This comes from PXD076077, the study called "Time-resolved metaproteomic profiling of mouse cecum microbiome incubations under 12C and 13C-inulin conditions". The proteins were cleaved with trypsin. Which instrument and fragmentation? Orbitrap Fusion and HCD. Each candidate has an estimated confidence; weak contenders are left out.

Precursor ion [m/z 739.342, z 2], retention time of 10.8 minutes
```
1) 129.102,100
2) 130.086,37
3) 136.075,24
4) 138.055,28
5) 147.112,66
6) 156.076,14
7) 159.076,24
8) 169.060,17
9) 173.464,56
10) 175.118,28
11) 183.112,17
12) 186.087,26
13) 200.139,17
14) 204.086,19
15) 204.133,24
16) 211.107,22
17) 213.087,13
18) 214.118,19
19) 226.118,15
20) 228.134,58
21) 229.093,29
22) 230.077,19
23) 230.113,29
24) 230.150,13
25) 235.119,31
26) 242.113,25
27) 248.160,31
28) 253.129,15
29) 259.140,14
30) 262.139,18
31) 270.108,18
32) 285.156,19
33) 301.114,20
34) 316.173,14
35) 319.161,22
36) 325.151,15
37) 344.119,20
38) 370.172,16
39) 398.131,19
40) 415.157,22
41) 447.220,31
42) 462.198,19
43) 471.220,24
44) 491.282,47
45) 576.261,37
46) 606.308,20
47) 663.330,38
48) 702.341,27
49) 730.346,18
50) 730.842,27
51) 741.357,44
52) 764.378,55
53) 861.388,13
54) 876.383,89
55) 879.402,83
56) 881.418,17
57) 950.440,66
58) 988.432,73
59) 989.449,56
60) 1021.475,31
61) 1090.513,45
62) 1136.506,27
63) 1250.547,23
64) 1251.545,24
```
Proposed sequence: TGTQTIHYEGAGDK (strong, 90%)
Mods: none | Matched intensity: 32% | Cleavages seen: 8 of 13 | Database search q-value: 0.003 | Stretches of unproven order: T1-G2, T3-Q4, T5-I6, H7-Y8, G10-A11
Peak assignments:
mz,ion
129.102,y1-H2O
876.383,y8
147.112,y1
1090.513,y10
130.086,y1-NH3
576.261,y6
447.220,y5
730.842,p-NH3(2+)
186.087,int(GAG)
242.113,b3-H2O
471.220,b5-H2O
159.076,b2
136.075,imm Y
319.161,y3
301.114,int(GAGD)
730.346,p-H2O(2+)
262.139,y2